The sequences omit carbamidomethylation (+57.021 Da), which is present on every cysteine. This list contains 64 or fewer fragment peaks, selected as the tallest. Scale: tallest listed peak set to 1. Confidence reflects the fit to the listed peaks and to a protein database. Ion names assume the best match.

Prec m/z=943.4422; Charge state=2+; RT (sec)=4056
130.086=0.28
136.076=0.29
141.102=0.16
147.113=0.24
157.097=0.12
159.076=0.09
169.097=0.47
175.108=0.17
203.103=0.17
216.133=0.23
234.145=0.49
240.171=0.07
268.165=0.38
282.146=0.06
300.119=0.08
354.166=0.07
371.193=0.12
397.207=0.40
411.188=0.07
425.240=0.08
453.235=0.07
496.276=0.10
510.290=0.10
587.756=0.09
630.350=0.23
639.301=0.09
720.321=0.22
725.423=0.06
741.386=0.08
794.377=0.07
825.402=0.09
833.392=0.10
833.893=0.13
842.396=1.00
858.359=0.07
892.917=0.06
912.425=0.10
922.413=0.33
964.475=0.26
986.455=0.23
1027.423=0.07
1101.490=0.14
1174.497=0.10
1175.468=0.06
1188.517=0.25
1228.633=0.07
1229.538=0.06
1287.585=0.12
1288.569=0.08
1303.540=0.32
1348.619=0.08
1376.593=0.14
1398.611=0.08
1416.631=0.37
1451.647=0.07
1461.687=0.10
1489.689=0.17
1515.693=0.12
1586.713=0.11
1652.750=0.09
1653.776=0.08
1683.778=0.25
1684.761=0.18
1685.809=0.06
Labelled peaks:
147.11 → y1 +K
234.15 → y2 +S
397.21 → y3 +Y
510.29 → y4 +L
964.48 → y8
1101.49 → y9 +D(na)
1188.52 → y10 +S
1303.54 → y11 +D
1416.63 → y12 +L
1515.69 → y13 +V
1586.71 → y14 +A
1683.78 → y15 +P
842.40 → y15++
892.92 → y16++ +T
203.10 → b2 +TT
371.19 → b4 +PA
922.41 → b9
1229.54 → b12 +GSY
1376.59 → b13 +F
1489.69 → b14 +L
1652.75 → b15 +Y
130.09 → y1-NH3
216.13 → y2-H2O
1398.61 → y12-H2O
833.39 → y15-H2O++
833.89 → y15-NH3++
282.15 → b3-H2O
175.11 → a2
1461.69 → a14
141.10 → internal PA-CO
169.10 → internal PA
268.17 → internal PAV
496.28 → internal PAVLD
136.08 → imm(Y)
Match: TTPAVLDSDGSYFLYSK plus a sodium ion in place of a proton (+21.982 Da), site not determined (confidence 0.90)
Precursor neutral mass: 1884.870 Da

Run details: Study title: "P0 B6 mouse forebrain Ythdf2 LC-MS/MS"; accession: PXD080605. Recorded for this sample: organism: Mus musculus; strain: C57BL/6; material: forebrain; time: postnatal day 0; genotype: wild type; treatment: IgG control pull-down; extract: co-immunoprecipitation, in-gel digest. The protease used was trypsin. Which instrument and fragmentation? Q Exactive Plus and HCD.